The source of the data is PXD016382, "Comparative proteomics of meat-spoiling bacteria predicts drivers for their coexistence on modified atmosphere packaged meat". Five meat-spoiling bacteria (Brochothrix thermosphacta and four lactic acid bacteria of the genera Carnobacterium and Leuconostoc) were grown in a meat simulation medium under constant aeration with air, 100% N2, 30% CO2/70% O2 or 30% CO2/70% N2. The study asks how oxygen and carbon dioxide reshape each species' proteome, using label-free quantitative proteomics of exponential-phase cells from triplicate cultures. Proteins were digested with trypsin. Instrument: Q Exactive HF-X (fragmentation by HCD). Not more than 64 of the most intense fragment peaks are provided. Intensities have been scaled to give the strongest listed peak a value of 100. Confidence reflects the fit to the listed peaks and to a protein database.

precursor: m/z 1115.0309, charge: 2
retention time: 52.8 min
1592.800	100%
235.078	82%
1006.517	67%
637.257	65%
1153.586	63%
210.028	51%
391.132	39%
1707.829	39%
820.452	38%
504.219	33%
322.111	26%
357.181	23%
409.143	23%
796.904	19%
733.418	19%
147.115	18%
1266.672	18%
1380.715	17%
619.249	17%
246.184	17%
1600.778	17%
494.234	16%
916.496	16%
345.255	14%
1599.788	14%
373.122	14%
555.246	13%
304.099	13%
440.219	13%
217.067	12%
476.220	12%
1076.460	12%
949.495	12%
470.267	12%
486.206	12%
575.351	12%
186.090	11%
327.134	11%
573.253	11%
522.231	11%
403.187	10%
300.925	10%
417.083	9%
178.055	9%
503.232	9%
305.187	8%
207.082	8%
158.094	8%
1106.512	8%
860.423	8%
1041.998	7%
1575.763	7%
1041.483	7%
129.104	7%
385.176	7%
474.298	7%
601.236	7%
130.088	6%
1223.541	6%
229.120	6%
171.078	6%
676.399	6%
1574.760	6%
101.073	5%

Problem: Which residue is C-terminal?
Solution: Lysine, K.

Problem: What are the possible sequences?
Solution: M(ox)SSSIDPDNLFGESGTTEVVK (99%)

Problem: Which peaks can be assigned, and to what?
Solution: y1 147.115, y2 246.184, y3 345.255, y4 474.298, y5 575.351, y6 676.399, y7 733.418, y8 820.452, y9 949.495, y10 1006.517, y11 1153.586, y12 1266.672, y13 1380.715, y15 1592.800, y15(2+) 796.904, y16 1707.829, b2 235.078, b3 322.111, b4 409.143, b5 522.231, b6 637.257, b10 1076.460, b11 1223.541, y1-18 129.104, y1-17 130.088, y15-17 1575.763, b2-64 171.078, b2-18 217.067, b3-18 304.099, b4-18 391.132, b5-18 504.219, b6-18 619.249, a2 207.082, a5 494.234, p-17(2+) 1106.512, int. ID 229.120, int. PDN 327.134, int. SSID 403.187, int. PDNL 440.219

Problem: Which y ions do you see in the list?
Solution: y1, y2, y3, y4, y5, y6, y7, y8, y9, y10, y11, y12, y13, y15 and y16.

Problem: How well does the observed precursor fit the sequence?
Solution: Error +14.3 ppm vs. calculated m/z 1115.0150.

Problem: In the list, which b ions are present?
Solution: b2, b3, b4, b5, b6, b10 and b11.